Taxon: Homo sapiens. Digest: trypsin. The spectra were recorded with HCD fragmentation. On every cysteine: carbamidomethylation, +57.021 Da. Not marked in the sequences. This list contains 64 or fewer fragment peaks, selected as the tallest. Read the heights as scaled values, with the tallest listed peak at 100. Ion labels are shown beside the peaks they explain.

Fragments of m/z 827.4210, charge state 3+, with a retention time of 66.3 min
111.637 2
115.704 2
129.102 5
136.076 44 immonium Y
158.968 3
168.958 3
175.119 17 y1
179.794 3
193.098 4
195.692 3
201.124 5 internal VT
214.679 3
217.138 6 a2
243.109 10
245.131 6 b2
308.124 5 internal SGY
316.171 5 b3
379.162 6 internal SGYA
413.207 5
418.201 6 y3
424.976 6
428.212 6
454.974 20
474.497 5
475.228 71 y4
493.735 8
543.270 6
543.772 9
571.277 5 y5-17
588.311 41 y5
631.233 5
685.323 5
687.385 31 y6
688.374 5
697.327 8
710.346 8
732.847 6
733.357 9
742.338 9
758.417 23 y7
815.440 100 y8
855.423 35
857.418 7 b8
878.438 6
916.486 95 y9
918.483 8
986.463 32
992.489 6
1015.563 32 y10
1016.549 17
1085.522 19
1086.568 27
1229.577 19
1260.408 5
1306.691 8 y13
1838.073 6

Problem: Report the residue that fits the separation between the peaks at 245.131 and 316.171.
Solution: The spacing comes out at 71.040. That corresponds to alanine (A), residue mass 71.037.

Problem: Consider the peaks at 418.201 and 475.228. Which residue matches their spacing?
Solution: Observed difference: 57.027. Matching residue: glycine (G). Residue mass: 57.021.

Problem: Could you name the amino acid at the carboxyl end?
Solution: Arginine, written R.

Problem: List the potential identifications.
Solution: MLAAWNGLMVSGYAVTGAVLGQDR [99%]

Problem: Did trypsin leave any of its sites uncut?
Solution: No missed cleavages.